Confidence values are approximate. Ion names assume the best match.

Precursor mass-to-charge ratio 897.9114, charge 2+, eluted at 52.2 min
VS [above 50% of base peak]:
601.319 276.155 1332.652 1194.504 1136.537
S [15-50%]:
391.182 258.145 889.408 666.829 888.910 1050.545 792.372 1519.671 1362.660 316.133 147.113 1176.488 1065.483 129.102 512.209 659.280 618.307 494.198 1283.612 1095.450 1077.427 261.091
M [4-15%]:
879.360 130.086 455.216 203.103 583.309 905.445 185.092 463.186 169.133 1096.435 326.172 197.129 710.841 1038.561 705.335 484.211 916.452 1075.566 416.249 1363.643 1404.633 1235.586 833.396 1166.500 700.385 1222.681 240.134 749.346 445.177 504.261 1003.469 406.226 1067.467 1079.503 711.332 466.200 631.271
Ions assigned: 1332.652 [y_13]; 1136.537 [y_11]; 889.408 [prec-NH3++]; 666.829 [y_13++]; 888.910 [prec-H2O++]; 792.372 [y_8]; 316.133 [b_3-H2O]; 147.113 [y_1]; 1065.483 [y_10]; 129.102 [y_1-H2O]; 618.307 [y_6]; 130.086 [y_1-NH3]; 203.103 [b_2]; 905.445 [y_9]; 185.092 [b_2-H2O]; 463.186 [b_4]; 326.172 [internal EPV]; 705.335 [y_7]; 1235.586 [y_12]; 445.177 [b_4-H2O]; 1003.469 [b_9]; 406.226 [y_4]
ID: TTMEPVAC(cam)ISSPDGTTK (confidence 0.99)
Calculated mass: 1793.8176 Da | Precursor error: -5.2 ppm | Explained intensity: 37% | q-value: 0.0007 | Neutral mass: 1793.808 Da | Residues the ladder does not order: M3-E4, P12-D13, G14-T16

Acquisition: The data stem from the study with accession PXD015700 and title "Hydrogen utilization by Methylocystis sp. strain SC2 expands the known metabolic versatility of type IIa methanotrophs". The sample analysed here came from Methylocystis hydrogenophila. Enzyme: trypsin. Measured on Q Exactive.